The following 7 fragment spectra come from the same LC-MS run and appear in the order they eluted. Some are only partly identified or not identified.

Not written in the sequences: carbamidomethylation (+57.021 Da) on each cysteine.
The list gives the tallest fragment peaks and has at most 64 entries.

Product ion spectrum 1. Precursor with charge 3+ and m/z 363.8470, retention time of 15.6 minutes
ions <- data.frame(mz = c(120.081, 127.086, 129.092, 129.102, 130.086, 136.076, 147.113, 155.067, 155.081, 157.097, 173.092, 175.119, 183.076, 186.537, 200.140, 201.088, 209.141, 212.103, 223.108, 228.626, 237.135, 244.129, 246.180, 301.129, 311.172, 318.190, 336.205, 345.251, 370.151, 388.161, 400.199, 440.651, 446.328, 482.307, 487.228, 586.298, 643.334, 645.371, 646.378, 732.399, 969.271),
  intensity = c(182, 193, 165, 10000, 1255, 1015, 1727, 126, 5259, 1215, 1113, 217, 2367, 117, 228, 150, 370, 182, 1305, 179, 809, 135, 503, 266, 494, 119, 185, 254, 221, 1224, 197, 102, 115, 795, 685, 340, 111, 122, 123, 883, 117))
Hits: no peptide assigned
Measured neutral mass: 1088.519 Da

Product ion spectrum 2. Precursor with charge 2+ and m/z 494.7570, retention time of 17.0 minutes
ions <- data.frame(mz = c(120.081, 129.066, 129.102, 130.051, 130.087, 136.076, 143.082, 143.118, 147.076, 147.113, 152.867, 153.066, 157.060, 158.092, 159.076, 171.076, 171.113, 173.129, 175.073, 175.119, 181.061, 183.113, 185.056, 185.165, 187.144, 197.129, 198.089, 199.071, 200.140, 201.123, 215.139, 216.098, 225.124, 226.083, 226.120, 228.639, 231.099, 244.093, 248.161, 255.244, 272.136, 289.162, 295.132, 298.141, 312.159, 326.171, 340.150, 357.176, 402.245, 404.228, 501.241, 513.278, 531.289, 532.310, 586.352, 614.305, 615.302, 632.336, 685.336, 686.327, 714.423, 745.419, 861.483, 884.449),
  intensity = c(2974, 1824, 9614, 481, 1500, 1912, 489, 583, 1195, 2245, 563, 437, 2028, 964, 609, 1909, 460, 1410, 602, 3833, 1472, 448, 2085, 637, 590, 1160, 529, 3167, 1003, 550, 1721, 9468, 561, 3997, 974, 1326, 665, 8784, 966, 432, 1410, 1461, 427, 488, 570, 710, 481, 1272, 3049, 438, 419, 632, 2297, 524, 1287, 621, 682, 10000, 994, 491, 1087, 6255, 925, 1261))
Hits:
  NEITEINR (95%)
Share of listed intensity explained: 51%
Cleavages seen: 6 of 7
Measured neutral mass: 987.499 Da
Explained peaks: 158.09 (y1-NH3) | 175.12 (y1) | 187.14 (int(IT-CO)) | 197.13 (int(IT-H2O)) | 215.14 (int(IT)) | 216.10 (a2) | 226.08 (b2-H2O) | 231.10 (int(TE)) | 244.09 (b2) | 272.14 (y2-NH3) | 289.16 (y2) | 340.15 (b3-NH3) | 357.18 (b3) | 402.25 (y3) | 513.28 (y4-H2O) | 531.29 (y4) | 632.34 (y5) | 745.42 (y6)

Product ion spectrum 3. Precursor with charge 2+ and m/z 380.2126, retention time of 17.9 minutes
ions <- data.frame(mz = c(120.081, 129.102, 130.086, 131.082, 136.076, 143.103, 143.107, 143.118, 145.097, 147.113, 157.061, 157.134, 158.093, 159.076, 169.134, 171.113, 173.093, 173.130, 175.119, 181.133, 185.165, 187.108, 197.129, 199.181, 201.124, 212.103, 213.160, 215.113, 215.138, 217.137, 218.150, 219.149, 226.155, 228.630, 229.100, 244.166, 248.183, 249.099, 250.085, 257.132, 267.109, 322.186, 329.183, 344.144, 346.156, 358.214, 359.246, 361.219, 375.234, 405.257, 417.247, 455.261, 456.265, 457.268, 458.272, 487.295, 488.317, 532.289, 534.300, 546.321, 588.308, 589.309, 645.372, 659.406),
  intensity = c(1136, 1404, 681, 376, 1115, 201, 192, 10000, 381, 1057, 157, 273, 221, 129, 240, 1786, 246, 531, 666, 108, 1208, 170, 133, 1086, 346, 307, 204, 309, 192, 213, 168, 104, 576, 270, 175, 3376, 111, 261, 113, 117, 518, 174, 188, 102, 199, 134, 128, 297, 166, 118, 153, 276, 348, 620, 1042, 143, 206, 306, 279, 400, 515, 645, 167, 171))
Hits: no confident match
Measured neutral mass: 758.411 Da

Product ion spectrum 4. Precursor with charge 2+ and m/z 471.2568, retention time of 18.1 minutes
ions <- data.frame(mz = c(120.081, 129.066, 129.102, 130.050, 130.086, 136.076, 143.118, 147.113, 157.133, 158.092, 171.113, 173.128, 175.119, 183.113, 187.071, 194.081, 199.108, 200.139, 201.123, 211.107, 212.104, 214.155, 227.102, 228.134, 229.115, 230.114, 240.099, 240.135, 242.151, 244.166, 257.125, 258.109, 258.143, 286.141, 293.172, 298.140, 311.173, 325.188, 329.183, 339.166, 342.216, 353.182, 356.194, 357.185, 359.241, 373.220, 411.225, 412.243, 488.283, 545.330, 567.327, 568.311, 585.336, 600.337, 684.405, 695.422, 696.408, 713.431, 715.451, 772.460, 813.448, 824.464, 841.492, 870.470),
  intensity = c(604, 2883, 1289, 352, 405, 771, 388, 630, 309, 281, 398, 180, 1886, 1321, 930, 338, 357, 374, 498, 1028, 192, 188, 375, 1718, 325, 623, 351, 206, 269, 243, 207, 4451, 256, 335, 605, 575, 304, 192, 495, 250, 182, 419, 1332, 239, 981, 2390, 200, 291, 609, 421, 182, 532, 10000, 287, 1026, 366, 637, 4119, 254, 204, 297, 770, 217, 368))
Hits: unidentified
Measured neutral mass: 940.499 Da

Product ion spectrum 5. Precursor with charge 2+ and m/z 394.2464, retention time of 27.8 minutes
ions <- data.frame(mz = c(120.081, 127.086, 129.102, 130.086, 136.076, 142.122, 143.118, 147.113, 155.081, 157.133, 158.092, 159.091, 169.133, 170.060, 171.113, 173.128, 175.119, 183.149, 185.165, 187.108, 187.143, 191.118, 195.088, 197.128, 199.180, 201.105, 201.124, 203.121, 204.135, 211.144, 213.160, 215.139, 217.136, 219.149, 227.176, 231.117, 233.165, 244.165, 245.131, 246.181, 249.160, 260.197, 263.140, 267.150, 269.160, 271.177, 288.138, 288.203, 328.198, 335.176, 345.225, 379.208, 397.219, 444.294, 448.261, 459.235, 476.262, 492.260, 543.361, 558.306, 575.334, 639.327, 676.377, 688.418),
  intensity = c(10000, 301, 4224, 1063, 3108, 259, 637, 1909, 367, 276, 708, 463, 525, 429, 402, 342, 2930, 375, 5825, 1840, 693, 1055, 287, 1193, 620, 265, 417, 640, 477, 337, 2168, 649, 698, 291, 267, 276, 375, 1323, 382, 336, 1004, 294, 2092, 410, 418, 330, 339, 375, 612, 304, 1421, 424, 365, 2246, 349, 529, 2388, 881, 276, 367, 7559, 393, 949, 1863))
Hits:
  VLMVGLR (98%)
Share of listed intensity explained: 36%
Cleavages seen: 6 of 6
Taxon: Gallus gallus
Measured neutral mass: 786.478 Da
Explained peaks: 158.09 (y1-NH3) | 175.12 (y1) | 185.17 (a2) | 213.16 (b2) | 271.18 (y2-NH3) | 288.14 (int(MVG)) | 288.20 (y2) | 328.20 (y3-NH3) | 345.23 (y3) | 444.29 (y4) | 558.31 (y5-NH3) | 575.33 (y5) | 688.42 (y6)

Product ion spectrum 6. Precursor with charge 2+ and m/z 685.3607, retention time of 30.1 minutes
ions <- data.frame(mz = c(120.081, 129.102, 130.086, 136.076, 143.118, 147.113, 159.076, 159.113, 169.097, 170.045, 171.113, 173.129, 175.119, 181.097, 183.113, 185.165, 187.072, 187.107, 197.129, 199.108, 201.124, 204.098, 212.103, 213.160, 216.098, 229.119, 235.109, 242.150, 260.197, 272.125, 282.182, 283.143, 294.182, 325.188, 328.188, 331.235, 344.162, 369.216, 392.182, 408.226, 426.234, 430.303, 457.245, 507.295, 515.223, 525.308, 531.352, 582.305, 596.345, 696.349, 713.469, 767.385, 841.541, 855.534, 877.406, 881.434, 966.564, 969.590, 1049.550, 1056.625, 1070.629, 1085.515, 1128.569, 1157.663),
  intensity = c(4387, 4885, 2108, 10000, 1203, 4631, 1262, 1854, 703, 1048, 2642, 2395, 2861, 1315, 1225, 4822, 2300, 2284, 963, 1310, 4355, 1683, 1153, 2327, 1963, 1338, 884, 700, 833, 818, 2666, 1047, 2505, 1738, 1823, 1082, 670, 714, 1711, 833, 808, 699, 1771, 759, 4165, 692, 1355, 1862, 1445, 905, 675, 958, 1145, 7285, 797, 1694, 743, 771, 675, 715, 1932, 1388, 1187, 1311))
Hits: no confident match
Measured neutral mass: 1368.707 Da

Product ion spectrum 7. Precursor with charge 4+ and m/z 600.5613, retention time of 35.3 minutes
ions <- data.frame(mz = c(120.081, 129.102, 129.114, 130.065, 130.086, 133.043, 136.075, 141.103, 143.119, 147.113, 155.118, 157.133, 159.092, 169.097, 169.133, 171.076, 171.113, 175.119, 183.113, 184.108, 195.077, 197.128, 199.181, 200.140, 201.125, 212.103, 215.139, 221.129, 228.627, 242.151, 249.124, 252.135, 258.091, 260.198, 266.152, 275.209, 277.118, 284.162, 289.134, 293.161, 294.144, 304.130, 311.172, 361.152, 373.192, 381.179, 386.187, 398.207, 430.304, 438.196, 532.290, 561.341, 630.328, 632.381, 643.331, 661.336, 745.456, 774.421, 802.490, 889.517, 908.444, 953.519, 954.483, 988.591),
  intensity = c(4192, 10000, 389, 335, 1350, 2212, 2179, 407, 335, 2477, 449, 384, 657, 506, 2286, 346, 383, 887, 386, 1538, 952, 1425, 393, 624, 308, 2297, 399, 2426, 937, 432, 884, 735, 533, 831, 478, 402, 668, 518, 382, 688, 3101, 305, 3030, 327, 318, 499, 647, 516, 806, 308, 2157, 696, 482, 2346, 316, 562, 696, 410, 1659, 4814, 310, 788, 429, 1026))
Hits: unidentified
Measured neutral mass: 2398.216 Da

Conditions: Derived from Gallus gallus. The study asks how gut bacteria of laying hens use myo-inositol, using anaerobic enrichment cultures from ileal and caecal digesta of three hens grown in minimal medium without myo-inositol, with unlabelled myo-inositol or with 13C-labelled myo-inositol. Cultures were sampled over a 36 h time course for metaproteomics with protein stable-isotope probing and 13C-NMR metabolomics. Culture cell pellets washed in PBS, lysed in SDS buffer, SDS-PAGE with in-gel trypsin digestion, C18 stage-tip cleanup; label-free LC-MS/MS on Orbitrap; protein-SIP analysis with Sipros4. Sample details: material: enrichment culture cell pellet from caecal digesta; treatment: 13C-labelled myo-inositol, 1 mM; dose: 1 mM; time: 8 hour incubation; medium: anaerobic minimal medium, 39 °C. The enzyme used for digestion was trypsin. Instrument: Q Exactive HF; fragmentation: HCD.